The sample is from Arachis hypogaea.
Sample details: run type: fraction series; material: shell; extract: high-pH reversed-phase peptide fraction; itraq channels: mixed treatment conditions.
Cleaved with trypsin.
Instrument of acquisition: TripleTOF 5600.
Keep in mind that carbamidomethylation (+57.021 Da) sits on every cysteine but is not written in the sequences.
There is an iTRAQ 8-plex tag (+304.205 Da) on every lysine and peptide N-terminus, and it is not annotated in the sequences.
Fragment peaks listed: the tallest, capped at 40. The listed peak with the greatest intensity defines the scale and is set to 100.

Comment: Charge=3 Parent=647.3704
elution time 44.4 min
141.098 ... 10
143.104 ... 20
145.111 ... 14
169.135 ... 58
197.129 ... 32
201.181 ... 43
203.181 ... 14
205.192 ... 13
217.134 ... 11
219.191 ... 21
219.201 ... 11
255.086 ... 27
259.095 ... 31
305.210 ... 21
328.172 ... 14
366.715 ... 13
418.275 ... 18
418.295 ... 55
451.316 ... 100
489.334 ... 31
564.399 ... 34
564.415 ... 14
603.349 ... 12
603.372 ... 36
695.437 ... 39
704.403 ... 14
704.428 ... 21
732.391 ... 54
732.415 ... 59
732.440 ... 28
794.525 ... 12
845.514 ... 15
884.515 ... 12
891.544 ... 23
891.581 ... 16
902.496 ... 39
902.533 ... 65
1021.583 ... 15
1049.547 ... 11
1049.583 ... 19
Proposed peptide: LANEIGFPVMIK
Estimated probability: 0.99
Formula: C76[13C]14H150N20[15N]2O22S
Bonds covered: 11 of 11
Matched peaks: 169.135: internal PV-CO, 197.129: internal PV, 305.210: intact tag, 328.172: internal PVM, 418.295: b1, 451.316: y1, 489.334: b2, 564.399: y2, 603.372: b3, 695.437: y3, 704.428: a4, 732.415: b4, 794.525: y4, 845.514: b5, 884.515: b6-H2O, 891.581: y5, 902.533: b6, 1021.583: y6-NH3, 1049.583: b7